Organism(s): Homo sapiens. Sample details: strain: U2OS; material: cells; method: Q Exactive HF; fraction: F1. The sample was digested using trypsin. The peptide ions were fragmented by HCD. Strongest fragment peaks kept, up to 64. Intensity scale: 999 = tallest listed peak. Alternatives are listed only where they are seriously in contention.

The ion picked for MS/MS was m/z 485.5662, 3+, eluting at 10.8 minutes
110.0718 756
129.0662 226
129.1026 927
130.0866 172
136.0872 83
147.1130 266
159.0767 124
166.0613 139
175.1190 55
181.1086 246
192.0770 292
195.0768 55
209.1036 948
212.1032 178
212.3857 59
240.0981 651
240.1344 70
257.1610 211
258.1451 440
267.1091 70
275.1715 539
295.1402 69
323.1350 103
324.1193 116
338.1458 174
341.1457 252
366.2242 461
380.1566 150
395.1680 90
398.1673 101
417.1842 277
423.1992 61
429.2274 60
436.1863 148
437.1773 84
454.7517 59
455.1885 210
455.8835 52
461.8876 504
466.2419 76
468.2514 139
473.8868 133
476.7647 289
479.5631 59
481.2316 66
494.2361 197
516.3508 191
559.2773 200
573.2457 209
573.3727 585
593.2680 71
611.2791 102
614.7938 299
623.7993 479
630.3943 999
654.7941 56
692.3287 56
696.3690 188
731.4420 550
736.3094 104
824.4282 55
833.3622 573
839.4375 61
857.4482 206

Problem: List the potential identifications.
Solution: AHEGVKPYHC[Carbamidomethyl]EK (confident)

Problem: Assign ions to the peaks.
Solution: [(110.0718, "Imm-H"), (129.1026, "y1-18"), (130.0866, "y1-17"), (147.1130, "y1"), (181.1086, "a2"), (209.1036, "b2"), (258.1451, "y2-18"), (338.1458, "b3"), (395.1680, "b4"), (417.1842, "y6^2+"), (423.1992, "HEGV internal"), (436.1863, "y3"), (461.8876, "y11^3+"), (466.2419, "a5"), (479.5631, "parent-18^3+"), (481.2316, "y7^2+"), (494.2361, "b5"), (559.2773, "y9^2+"), (573.2457, "y4"), (614.7938, "y10-18^2+"), (623.7993, "y10^2+"), (654.7941, "b11^2+"), (692.3287, "y11^2+"), (736.3094, "y5"), (833.3622, "y6")]